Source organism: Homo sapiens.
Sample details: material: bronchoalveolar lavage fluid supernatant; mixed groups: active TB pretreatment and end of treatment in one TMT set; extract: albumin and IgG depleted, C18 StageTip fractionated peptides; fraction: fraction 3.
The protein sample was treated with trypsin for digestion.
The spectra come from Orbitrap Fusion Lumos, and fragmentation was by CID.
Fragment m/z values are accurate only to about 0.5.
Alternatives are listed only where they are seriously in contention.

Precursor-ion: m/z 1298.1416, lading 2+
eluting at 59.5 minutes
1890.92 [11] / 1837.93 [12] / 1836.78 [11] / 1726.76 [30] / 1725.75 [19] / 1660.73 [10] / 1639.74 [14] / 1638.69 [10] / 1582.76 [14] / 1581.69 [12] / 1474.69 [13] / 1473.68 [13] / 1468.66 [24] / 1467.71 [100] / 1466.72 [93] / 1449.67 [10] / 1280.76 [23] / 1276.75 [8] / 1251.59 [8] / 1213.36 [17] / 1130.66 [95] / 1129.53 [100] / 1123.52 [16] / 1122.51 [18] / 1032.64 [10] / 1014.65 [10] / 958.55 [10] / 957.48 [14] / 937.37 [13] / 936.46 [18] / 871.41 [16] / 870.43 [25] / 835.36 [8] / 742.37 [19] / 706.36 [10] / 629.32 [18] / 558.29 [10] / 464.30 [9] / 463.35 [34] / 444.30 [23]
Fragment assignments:
y2 +SK[TMT6plex]: 463.35
y4 +QD: 706.36
y5 +E: 835.36
y6 +T: 936.46
y8 +SV: 1122.51
y9 +E: 1251.59
y11 +SQ: 1466.72
y12 +N[Deamidated]: 1581.69
y13 +G: 1638.69
y14 +S: 1725.75
b2 +[TMT6plex]-VD: 444.30
b3 +N: 558.29
b4 +A: 629.32
b5 +L: 742.37
b6 +Q: 870.43
b7 +S: 957.48
b8 +G: 1014.65
b9 +N[Deamidated]: 1129.53
b12 +SQE: 1473.68
y11-NH3: 1449.67
y15-NH3: 1836.78
y2 13C: 464.30
b6 13C: 871.41
y6 13C: 937.37
b7 13C: 958.55
y8 13C: 1123.52
y11 13C: 1467.71
b12 13C: 1474.69
y12 13C: 1582.76
y15-NH3 13C: 1837.93
Best match: [TMT6plex]-VDNALQSGN[Deamidated]SQESVTEQDSK[TMT6plex] (99%)
Precursor mass error: -1.0 ppm | Bonds covered: 14 of 19 | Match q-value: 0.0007 | Order not fixed by the main ion series: V1-D2, S10-Q11, S13-V14, Q17-D18, S19-K20